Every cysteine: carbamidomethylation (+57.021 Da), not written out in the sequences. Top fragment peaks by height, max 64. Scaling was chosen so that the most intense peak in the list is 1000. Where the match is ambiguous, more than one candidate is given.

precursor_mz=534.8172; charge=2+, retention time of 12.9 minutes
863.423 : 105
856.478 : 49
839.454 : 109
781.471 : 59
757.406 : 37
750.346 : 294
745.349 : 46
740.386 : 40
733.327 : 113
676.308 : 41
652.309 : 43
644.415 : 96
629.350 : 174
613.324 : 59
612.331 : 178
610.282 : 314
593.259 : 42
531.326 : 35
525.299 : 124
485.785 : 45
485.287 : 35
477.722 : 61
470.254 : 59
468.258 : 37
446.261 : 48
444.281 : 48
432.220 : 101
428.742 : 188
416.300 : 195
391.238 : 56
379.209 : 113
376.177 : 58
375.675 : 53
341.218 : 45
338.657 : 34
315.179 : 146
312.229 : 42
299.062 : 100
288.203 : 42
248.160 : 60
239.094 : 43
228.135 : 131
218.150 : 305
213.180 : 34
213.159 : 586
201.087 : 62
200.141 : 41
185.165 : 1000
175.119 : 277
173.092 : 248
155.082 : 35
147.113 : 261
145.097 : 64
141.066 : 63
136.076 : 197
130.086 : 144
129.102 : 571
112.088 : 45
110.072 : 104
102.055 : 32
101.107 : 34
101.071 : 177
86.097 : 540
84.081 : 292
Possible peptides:
  VIVQPSNRR (confidence 98%)
Mods: none
Calculated monoisotopic mass: 1067.6200 Da
Mass error: -0.1 ppm
Matched intensity: 43%
Bond coverage: 5 of 8
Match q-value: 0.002
Observed mass: 1067.620 Da
Order not shown by the fragments: P5-R8
Ions assigned: 185.165 a2, 213.159 b2, 86.097 imm L/I, 175.119 y1, 428.742 y7++, 612.331 y5-NH3, 101.071 imm Q, 629.350 y5, 315.179 y5++, 379.209 y6++, 839.454 y7-NH3, 856.478 y7, 341.218 int(IVQ), 112.088 imm R-NH3, 312.229 b3, 740.386 y6-NH3, 757.406 y6, 485.287 y8++

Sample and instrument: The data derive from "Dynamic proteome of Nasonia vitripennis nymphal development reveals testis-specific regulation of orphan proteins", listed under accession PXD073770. Origin (species): Nasonia vitripennis. The sample was digested using trypsin. What were the spectra measured on? Q Exactive HF.